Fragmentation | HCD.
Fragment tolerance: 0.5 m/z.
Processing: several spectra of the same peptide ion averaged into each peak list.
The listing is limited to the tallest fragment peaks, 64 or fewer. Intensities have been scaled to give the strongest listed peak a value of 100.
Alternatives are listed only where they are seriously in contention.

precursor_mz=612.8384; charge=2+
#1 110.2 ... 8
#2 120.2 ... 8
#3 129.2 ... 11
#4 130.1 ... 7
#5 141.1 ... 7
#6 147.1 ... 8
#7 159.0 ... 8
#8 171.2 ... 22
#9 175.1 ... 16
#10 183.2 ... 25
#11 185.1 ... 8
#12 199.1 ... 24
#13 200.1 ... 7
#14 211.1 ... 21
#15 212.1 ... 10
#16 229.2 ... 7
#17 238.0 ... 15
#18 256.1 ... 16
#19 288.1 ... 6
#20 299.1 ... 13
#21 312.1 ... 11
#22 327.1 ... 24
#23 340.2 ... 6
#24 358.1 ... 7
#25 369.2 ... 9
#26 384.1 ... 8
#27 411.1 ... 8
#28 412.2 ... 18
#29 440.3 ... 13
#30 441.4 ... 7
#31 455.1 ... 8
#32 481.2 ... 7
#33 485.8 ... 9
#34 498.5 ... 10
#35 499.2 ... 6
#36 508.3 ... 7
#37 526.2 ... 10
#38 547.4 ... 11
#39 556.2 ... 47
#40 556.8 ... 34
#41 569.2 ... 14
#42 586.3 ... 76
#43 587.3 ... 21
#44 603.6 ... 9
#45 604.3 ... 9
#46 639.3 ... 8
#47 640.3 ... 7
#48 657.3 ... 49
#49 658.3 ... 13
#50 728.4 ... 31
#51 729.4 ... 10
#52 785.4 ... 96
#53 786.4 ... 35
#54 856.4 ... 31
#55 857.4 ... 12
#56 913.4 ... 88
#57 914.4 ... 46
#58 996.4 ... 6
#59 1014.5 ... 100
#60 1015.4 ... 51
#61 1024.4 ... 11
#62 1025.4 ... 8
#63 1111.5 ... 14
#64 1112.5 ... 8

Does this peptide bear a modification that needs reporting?
Negative.

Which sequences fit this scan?
LPTGAGAAPSNLR - 0.99

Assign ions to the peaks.
175.1 → y1
288.1 → y2
586.3 → y5
657.3 → y6
728.4 → y7
785.4 → y8
856.4 → y9
913.4 → y10
1014.5 → y11
508.3 → y11^2
1111.5 → y12
556.2 → y12^2
211.1 → b2
312.1 → b3
369.2 → b4
440.3 → b5
639.3 → b8
569.2 → y5-17
996.4 → y11-18
547.4 → y12-18^2
183.2 → a2
412.2 → a5
603.6 → precursor-18^2
587.3 → y5 isotope
658.3 → y6 isotope
729.4 → y7 isotope
786.4 → y8 isotope
857.4 → y9 isotope
914.4 → y10 isotope
1015.4 → y11 isotope
1112.5 → y12 isotope

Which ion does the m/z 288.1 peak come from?
m/z 288.1 is labelled y2, which refers to the last 2 residues (LR), charge 1+.